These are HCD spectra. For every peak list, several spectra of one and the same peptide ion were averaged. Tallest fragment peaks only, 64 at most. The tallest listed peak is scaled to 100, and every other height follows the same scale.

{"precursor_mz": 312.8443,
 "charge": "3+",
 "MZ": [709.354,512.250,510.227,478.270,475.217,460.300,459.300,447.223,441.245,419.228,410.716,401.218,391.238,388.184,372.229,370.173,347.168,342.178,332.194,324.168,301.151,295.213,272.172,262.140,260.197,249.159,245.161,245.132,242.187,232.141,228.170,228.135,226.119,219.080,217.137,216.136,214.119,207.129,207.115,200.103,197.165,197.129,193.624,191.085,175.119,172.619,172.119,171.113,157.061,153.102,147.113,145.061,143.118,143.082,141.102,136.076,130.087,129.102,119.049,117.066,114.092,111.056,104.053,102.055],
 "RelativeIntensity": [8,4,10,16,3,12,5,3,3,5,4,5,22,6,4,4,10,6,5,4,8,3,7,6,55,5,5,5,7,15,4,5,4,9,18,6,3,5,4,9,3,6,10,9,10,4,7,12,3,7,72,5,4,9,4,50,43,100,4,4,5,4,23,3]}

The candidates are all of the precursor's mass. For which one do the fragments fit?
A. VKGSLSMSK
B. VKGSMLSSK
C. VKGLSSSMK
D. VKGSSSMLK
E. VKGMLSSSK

Answer: D
For the b and y ions, the match counts are 5 for A, 5 for B, 4 for C, 8 for D and 4 for E.

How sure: almost certain
Fragment matches: 129.102 y_1-18, 147.113 y_1, 260.197 y_2, 130.087 y_1-17, 104.053 immonium M, 391.238 y_3, 478.270 y_4, 709.354 y_7, 242.187 y_2-18, 419.228 y_8^2+, 410.716 y_8-17^2+, 372.229 b_4, 228.170 b_2, 441.245 b_5-18